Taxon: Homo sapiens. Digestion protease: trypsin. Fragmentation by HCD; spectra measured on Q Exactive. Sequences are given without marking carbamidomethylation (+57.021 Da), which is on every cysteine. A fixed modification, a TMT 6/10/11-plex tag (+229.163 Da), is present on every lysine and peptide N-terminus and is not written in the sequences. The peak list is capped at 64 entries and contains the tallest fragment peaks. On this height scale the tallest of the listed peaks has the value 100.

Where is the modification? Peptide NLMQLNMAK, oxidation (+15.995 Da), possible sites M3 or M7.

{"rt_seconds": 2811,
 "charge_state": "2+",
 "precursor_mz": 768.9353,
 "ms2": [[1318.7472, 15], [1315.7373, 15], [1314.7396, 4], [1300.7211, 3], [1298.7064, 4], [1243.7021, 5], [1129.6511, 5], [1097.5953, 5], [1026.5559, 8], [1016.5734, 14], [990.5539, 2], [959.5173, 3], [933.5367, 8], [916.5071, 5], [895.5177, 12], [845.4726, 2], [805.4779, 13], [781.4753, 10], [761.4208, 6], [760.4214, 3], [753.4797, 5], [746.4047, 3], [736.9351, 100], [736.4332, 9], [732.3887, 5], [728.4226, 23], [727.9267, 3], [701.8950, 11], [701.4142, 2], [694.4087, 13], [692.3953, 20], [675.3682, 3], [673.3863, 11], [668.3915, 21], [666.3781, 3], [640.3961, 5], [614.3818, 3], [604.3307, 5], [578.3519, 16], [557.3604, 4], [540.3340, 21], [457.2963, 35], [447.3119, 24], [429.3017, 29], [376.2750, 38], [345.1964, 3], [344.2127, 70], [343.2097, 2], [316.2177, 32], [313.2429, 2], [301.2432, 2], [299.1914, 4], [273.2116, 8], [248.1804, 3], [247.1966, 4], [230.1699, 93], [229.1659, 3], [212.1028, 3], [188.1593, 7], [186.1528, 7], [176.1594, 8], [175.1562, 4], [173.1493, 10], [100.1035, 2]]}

With the modification at M3, the peptide reads NLM(+15.99)QLNMAK. The site that agrees with y3 at 578.3519, y4 at 692.3953 and y5 at 805.4779 is M3 and not M7.

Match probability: 0.99
Annotated peaks:
376.2750 → y1 +K
447.3119 → y2 +A
578.3519 → y3 +M
692.3953 → y4 +N
805.4779 → y5 +L
933.5367 → y6 +Q
344.2127 → b1 +N
457.2963 → b2 +L
604.3307 → b3 +M(+15.99)
732.3887 → b4 +Q
845.4726 → b5 +L
959.5173 → b6 +N
675.3682 → y4-NH3
916.5071 → y6-NH3
1016.5734 → y7-CH4SO
1129.6511 → y8-CH4SO
540.3340 → b3-CH4SO
668.3915 → b4-CH4SO
781.4753 → b5-CH4SO
895.5177 → b6-CH4SO
1026.5559 → b7-CH4SO
1097.5953 → b8-CH4SO
316.2177 → a1
429.3017 → a2
736.9351 → prec-CH4SO^2+
760.4214 → prec-NH3^2+
230.1699 → whole tag